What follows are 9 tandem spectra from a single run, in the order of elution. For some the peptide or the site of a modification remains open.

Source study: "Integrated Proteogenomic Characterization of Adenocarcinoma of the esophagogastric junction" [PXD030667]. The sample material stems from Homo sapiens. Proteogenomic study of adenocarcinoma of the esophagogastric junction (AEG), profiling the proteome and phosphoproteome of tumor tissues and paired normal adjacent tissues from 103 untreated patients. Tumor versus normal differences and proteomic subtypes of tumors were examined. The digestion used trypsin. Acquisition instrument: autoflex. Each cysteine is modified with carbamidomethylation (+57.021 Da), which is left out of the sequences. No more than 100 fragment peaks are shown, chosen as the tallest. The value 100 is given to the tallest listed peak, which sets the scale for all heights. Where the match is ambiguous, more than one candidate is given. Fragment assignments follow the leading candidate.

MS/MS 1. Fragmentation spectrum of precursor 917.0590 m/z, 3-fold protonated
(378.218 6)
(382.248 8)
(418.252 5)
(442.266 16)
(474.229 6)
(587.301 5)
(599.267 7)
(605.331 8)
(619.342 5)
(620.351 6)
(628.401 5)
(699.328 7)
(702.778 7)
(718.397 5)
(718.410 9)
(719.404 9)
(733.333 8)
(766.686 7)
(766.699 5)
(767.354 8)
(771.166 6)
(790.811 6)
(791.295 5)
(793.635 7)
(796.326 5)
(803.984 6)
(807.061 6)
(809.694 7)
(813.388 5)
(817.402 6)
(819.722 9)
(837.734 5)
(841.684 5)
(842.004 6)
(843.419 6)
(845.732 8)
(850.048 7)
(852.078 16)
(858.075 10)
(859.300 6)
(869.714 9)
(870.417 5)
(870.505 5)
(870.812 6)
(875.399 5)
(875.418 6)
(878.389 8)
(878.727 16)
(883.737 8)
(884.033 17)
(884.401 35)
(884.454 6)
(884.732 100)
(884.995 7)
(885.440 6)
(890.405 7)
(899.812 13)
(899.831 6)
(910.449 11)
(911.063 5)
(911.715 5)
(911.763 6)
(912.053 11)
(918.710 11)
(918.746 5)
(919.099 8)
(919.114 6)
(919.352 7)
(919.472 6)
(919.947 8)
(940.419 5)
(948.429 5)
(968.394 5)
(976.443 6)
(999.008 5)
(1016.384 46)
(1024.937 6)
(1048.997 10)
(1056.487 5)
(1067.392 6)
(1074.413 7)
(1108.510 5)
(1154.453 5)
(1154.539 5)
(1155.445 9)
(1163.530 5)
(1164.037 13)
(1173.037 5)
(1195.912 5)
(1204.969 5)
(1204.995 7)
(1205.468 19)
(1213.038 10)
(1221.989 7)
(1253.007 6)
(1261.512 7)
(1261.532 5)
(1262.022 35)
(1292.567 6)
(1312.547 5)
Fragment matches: y3 418.252, b4 442.266, b5 605.331, b6 718.410, y12^2+ 790.811, y13^2+ 870.812, y21^3+ 884.033, p-H3PO4^3+ 884.401, p-H3PO4^3+ 13C 884.732, p-H2O^3+ 911.063, y16^2+ 1016.384, y18^2+ 1154.453, y19^2+ 1204.995, y20-NH3^2+ 1253.007, y20^2+ 1261.532
Matches:
* VQLTYLPHGCPKTS(+79.97)S(+79.97)EEEDSRR | 0.35
* VQLTYLPHGCPKT(+79.97)SS(+79.97)EEEDSRR | 0.15
* VQLTYLPHGCPKT(+79.97)S(+79.97)SEEEDSRR | 0.15
* VQLTYLPHGCPKTSS(+79.97)EEEDS(+79.97)RR | 0.10

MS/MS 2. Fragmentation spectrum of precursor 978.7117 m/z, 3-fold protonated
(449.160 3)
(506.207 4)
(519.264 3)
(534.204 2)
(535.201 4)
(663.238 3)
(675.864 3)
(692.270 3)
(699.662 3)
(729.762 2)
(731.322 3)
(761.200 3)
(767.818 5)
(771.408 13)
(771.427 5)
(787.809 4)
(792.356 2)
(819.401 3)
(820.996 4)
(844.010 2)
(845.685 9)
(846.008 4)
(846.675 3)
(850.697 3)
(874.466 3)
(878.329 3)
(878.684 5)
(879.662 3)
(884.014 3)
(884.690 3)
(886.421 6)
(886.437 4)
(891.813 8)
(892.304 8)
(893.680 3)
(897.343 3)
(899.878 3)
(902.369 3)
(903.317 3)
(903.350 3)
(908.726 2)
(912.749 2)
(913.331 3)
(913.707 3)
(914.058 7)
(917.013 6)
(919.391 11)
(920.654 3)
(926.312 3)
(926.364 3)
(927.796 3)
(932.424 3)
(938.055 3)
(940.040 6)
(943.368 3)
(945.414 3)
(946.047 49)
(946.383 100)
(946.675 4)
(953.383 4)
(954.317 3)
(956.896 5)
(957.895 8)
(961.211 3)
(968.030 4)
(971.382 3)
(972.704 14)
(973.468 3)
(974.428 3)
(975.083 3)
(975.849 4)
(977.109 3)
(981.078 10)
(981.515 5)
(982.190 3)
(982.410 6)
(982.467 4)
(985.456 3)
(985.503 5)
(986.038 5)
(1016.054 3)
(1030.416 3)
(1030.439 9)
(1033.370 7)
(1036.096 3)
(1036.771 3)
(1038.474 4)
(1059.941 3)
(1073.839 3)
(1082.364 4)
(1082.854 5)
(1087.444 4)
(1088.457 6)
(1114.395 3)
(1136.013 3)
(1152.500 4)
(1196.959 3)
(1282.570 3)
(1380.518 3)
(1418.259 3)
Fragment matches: b4-H3PO4 534.204, b5-H3PO4 663.238, y7 771.408, y8 886.437, b13^2+ 891.813, y15^2+ 899.878, b14-H3PO4^2+ 926.312, p-H3PO4^3+ 946.047, p-H3PO4^3+ 13C 946.383, y16^2+ 956.896, p-H2O^3+ 972.704, b15-H3PO4^2+ 975.849, y9 985.503, y17^2+ 1030.439, b16-H3PO4^2+ 1033.370, y18-H3PO4^2+ 1038.474, b16-NH3^2+ 1073.839, b16^2+ 1082.364, y18^2+ 1087.444, y10 1152.500, b22^2+ 1380.518
Matches:
* WDS(+79.97)YENFNQHHEDS(+79.97)VDGSLTHTR | 0.85
* WDSY(+79.97)ENFNQHHEDS(+79.97)VDGSLTHTR | 0.05

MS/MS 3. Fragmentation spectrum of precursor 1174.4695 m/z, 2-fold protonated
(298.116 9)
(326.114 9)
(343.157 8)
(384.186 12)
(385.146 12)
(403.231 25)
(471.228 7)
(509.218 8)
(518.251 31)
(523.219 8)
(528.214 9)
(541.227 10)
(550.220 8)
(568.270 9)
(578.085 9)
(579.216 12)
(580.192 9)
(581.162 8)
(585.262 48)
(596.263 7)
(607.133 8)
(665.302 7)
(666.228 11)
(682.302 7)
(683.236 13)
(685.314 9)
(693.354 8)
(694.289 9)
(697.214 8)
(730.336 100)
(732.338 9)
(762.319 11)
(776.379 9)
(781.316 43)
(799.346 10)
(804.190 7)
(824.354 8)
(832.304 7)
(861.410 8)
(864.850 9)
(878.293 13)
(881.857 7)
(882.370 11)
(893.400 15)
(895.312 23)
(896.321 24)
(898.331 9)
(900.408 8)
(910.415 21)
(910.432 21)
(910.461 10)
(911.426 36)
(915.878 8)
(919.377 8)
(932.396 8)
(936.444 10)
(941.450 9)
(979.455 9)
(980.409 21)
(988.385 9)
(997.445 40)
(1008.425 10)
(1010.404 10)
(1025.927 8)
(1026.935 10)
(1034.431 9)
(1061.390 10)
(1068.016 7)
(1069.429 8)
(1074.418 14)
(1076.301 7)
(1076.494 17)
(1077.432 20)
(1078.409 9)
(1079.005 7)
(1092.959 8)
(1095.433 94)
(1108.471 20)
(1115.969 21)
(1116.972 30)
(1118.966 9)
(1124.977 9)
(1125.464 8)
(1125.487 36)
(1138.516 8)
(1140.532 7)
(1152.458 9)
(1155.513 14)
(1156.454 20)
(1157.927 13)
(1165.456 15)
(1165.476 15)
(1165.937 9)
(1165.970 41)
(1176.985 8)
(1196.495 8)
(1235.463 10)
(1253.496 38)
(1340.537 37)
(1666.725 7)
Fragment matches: b4-H2O 384.186, y3 403.231, b5-H3PO4 471.228, y4 518.251, b6-H3PO4 585.262, b7-H3PO4 682.302, b6 683.236, y6 730.336, y7-H3PO4 799.346, y15-H2O^2+ 824.354, b8-NH3 878.293, y16-NH3^2+ 881.857, b8 895.312, b8 13C 896.321, y8-H3PO4 900.408, b9-H3PO4 910.432, b10-H3PO4 997.445, y19^2+ 1074.418, b10-H2O 1077.432, b10-NH3 1078.409, b10 1095.433, p-H3PO4^2+ 1125.487, b11 1152.458, b12-H3PO4 1155.513, p-H2O^2+ 1165.456, p-NH3^2+ 1165.970, y10 1196.495, b12 1253.496, y12 1340.537
Matches:
* SLSNS(+79.97)NPDISGTPTS(+79.97)PDDEVR | 0.50
* S(+79.97)LSNSNPDISGTPTS(+79.97)PDDEVR | 0.35
* SLS(+79.97)NSNPDISGTPTS(+79.97)PDDEVR | 0.10

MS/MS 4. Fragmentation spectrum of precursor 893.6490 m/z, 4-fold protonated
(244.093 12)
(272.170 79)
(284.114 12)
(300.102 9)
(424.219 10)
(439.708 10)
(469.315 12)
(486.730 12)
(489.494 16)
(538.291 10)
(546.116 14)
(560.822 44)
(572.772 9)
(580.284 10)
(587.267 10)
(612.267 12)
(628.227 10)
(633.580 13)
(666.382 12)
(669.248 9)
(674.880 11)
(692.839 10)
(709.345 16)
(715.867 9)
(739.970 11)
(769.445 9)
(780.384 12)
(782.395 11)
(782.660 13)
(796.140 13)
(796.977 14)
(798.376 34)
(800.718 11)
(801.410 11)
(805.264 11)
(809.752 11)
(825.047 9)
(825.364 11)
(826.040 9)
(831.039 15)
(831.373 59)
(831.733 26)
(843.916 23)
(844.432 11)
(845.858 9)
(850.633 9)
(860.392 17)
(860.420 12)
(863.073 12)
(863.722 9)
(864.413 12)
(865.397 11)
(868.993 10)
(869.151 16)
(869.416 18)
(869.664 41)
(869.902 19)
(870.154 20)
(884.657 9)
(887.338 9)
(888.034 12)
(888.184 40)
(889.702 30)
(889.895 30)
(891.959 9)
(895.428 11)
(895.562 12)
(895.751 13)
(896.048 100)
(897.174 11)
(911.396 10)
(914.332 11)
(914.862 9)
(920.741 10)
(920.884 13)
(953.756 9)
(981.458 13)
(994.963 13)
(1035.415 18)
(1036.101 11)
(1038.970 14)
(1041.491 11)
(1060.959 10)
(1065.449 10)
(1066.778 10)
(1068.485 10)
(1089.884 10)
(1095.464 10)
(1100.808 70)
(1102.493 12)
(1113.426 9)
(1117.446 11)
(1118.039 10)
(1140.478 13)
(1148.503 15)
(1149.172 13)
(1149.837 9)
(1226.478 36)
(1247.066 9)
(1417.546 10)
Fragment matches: y2 272.170, y7-NH3^2+ 439.708, b4 469.315, b10^2+ 560.822, p-H3PO4^4+ 869.151, y7 895.428, y14^2+ 914.332, b28^3+ 1100.808, y18^2+ 1113.426, y29^3+ 1148.503, y20^2+ 1226.478
Matches:
* KVQIPVSRPDPEPVSDNEEDSY(+79.97)DEEIHDPR | 0.55

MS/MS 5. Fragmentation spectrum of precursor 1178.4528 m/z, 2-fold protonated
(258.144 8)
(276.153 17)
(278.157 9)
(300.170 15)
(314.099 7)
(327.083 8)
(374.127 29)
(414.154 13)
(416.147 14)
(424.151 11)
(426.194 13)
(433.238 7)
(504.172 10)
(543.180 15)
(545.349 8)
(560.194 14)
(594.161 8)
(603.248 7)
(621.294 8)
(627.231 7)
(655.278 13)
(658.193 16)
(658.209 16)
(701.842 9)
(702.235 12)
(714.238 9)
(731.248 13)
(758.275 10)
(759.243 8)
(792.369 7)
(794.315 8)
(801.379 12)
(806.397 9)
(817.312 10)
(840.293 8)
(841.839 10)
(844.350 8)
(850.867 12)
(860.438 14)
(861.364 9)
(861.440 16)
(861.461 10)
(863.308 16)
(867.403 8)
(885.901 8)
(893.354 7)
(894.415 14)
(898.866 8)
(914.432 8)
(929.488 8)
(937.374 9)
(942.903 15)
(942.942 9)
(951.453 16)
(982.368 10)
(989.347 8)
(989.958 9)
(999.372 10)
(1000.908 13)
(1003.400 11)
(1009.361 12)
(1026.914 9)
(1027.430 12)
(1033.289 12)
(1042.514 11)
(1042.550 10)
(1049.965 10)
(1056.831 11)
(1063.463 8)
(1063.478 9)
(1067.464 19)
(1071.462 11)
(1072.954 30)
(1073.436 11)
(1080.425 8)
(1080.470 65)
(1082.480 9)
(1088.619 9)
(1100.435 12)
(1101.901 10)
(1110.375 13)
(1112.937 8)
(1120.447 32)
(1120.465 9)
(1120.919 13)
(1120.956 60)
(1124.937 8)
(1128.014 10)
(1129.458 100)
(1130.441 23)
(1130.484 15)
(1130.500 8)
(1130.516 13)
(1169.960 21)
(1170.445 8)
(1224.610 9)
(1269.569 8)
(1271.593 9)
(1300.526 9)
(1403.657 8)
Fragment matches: b4 374.127, b5-NH3 543.180, y4 545.349, b6-NH3 658.209, b7-H2O 758.275, b7-NH3 759.243, y7 860.438, b8 863.308, y15^2+ 898.866, y16-H3PO4^2+ 942.903, b10-H3PO4 989.347, y8 1027.430, y9-H3PO4 1042.550, y19^2+ 1120.956, p-H3PO4^2+ 1129.458, p-NH3^2+ 1169.960, y10 1269.569
Matches:
* DSGNWDTSGS(+79.97)ELS(+79.97)EGELEKR | 0.60
* DSGNWDT(+79.97)SGSELS(+79.97)EGELEKR | 0.25

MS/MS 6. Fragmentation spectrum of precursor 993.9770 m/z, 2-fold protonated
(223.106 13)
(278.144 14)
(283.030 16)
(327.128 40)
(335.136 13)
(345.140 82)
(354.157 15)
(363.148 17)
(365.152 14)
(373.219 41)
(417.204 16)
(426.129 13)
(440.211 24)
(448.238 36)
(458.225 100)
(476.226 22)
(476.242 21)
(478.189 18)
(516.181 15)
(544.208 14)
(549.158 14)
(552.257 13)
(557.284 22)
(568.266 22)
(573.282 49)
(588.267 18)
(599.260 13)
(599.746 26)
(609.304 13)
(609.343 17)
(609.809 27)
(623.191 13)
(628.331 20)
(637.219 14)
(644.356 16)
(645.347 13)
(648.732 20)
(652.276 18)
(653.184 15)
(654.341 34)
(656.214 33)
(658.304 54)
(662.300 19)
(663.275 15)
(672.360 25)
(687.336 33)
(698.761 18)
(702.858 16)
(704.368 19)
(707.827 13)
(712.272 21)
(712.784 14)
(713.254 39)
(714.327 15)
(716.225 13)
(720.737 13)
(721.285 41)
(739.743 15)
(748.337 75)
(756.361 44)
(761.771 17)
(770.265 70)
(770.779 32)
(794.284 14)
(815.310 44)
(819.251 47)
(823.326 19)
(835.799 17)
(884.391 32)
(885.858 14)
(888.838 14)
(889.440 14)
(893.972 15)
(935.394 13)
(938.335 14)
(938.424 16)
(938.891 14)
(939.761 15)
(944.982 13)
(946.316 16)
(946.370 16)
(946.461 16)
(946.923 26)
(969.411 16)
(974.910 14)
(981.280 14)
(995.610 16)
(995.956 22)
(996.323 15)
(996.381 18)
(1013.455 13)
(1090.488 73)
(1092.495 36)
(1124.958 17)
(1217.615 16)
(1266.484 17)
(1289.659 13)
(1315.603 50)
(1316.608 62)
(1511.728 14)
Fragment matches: b4-H2O 345.140, b4 363.148, y3 373.219, int(PSSAP) 440.211, y9-H3PO4^2+ 448.238, b5-H2O 458.225, b5 476.242, b6 573.282, a7 644.356, b7-H2O 654.341, y12^2+ 658.304, b7 672.360, y13^2+ 707.827, y6 748.337, y14^2+ 756.361, p-H3PO4^2+ 944.982, y10 1090.488, y12-H3PO4 1217.615, y12 1315.603, y12 13C 1316.608, y14 1511.728
Matches:
* SSSTLPVPQPSSAPPT(+79.97)PTR | 0.90

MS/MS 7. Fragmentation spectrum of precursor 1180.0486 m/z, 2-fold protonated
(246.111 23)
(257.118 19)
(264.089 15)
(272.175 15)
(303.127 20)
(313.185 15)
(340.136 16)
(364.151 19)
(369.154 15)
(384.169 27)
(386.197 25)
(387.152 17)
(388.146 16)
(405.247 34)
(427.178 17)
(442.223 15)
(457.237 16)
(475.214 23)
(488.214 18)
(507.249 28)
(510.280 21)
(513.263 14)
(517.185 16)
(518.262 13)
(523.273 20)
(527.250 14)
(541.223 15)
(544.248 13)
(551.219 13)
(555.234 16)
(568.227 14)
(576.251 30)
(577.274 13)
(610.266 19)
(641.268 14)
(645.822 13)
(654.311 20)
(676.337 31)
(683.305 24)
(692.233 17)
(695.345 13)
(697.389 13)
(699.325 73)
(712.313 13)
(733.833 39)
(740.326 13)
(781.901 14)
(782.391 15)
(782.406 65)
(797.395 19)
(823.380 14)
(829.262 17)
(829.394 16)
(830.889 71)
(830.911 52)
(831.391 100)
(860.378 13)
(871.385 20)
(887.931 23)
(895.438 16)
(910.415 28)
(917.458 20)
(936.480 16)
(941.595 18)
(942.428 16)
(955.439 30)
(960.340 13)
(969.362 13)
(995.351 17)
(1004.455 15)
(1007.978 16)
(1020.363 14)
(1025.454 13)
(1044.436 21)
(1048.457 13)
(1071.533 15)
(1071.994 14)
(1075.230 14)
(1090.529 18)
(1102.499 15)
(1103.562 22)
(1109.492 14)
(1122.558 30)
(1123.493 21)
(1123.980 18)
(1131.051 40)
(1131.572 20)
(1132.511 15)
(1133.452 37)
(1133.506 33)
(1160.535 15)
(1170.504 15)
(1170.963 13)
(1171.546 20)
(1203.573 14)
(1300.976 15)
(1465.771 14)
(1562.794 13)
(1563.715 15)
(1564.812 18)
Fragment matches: y4 523.273, b5-H2O 568.227, y10-H2O^2+ 576.251, b6 699.325, y13^2+ 733.833, y15-H3PO4^2+ 781.901, y15^2+ 830.889, y15^2+ 13C 831.391, y10-H3PO4 1071.533, b10 1103.562, p-H3PO4^2+ 1131.051, y15-H3PO4 1562.794, y14 1563.715
Matches:
* AEEQQLPPPLSPPSPST(+79.97)PNHR | 0.30
* AEEQQLPPPLSPPSPS(+79.97)TPNHR | 0.25
* AEEQQLPPPLSPPS(+79.97)PSTPNHR | 0.20
* AEEQQLPPPLS(+79.97)PPSPSTPNHR | 0.15

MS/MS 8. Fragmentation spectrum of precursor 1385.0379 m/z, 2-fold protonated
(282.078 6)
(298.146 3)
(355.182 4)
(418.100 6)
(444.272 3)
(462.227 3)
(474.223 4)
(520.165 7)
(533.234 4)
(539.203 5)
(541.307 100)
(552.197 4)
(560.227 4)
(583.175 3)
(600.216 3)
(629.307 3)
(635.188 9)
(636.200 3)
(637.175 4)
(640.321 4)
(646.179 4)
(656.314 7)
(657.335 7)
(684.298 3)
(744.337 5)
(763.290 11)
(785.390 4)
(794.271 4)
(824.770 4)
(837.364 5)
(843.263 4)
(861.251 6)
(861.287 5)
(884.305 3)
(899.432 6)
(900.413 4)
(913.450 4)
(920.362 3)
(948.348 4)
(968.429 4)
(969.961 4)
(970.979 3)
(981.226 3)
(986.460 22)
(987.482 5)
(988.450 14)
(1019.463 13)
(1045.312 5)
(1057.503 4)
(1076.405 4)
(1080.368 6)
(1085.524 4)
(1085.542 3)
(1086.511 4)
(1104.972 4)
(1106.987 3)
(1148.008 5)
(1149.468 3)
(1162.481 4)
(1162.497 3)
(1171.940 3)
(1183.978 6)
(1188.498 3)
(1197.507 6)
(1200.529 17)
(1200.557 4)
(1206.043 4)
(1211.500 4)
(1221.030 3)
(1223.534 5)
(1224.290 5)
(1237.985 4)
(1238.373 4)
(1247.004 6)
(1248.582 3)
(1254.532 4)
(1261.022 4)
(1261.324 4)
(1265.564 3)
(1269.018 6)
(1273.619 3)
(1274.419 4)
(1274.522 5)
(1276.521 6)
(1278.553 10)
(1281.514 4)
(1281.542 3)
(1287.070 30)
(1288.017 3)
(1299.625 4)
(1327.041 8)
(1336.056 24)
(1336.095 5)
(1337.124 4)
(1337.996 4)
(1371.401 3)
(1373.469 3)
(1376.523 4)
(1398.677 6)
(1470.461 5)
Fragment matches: a3 418.100, b5-H3PO4 520.165, y5 541.307, b6-H3PO4 635.188, b7-H3PO4 763.290, y7 785.390, b7-H2O 843.263, b7 861.251, y8 899.432, y9-H2O 968.429, y18-H3PO4^2+ 969.961, y9 986.460, b9-H3PO4 1045.312, y10 1085.524, y20^2+ 1104.972, y21^2+ 1162.497, y11 1200.557, y23-H3PO4^2+ 1254.532, y12 1299.625, p-H3PO4^2+ 1336.056, b11 1371.401, p-NH3^2+ 1376.523, y13 1398.677, b12 1470.461
Matches:
* YDS(+79.97)DGDKS(+79.97)DDLVVDVSNEDPATPR | 0.99

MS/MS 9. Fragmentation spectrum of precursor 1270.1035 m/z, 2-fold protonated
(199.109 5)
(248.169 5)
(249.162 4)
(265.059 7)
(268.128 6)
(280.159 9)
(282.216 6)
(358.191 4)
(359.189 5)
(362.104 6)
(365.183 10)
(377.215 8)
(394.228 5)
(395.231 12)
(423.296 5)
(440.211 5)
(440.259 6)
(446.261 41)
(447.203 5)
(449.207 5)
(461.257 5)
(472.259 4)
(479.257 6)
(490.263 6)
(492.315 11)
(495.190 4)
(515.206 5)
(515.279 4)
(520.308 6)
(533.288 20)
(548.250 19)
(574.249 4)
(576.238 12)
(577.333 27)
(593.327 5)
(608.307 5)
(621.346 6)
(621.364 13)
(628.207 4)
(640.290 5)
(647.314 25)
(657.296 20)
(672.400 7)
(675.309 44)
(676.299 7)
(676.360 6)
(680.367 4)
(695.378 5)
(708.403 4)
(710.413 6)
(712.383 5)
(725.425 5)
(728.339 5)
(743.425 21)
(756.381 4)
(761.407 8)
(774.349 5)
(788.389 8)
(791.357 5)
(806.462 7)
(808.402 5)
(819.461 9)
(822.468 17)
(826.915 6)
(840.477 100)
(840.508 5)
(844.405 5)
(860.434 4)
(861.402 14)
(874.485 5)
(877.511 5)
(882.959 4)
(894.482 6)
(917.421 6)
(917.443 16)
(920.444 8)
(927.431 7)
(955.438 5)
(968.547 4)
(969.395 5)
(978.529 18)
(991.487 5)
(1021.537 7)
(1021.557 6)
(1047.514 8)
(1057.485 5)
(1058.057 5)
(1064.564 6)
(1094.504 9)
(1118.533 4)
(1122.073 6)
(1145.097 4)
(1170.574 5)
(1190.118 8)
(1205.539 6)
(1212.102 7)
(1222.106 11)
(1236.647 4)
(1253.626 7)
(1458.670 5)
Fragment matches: b2 199.109, int(PS(+79.97)) 265.059, b3-H3PO4 268.128, b4-H3PO4 365.183, int(PLVL) 423.296, y4 446.261, y5-H2O 515.279, y5 533.288, b5 576.238, b6-H3PO4 577.333, int(PPLSPT) 593.327, a6 647.314, b6-H2O 657.296, b6 675.309, y12^2+ 676.299, y7-H2O 725.425, y7 743.425, b7 788.389, b8-H3PO4 819.461, y8-H2O 822.468, y8 840.477, b8 917.443, b10-H2O 1057.485, y10 1094.504, y21-H3PO4^2+ 1122.073, b11-H2O 1170.574, y11-NH3 1205.539, y12-H3PO4 1253.626
Matches:
* TPS(+79.97)PLVLEGTIEQSS(+79.97)PPLSPTTK | 0.55
* T(+79.97)PSPLVLEGTIEQSS(+79.97)PPLSPTTK | 0.25
* TPS(+79.97)PLVLEGTIEQS(+79.97)SPPLSPTTK | 0.10